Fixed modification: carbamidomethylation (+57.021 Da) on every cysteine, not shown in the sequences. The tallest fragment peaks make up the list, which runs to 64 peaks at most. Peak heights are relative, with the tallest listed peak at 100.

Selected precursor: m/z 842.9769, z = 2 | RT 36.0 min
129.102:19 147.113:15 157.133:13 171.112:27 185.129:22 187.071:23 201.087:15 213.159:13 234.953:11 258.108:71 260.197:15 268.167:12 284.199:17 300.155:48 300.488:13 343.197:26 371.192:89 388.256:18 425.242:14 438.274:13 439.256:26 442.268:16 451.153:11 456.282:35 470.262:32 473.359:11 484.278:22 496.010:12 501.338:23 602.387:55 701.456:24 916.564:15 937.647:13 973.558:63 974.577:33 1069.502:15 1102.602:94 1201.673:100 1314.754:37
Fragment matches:
  147.113 y1 +K
  260.197 y2 +I
  388.256 y3 +Q
  501.338 y4 +L
  602.387 y5 +T
  701.456 y6 +V
  973.558 y9 +GNT
  1102.602 y10 +E
  1201.673 y11 +V
  1314.754 y12 +I
  171.112 b2 +IG
  300.155 b3 +E
  371.192 b4 +A
  484.278 b5 +I
  129.102 y1-H2O
  343.197 a4
  456.282 a5
  157.133 int AI-CO
  185.129 int AI
  187.071 int GE
  201.087 int EA
  213.159 int IV
  258.108 int GEA
  284.199 int AIV
  442.268 int VTLQ
Putative IDs:
  IGEAIVEGNTVTLQIK, probability 99%
Modified residues: none; Formula: C74H129N19O25; Matched intensity: 79%; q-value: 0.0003; Residues whose order the peaks leave open: I1-G2, G8-T10

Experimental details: Proteins were subjected to digestion with trypsin. Mass spectrometer: Q Exactive HF. Fragmentation method: HCD.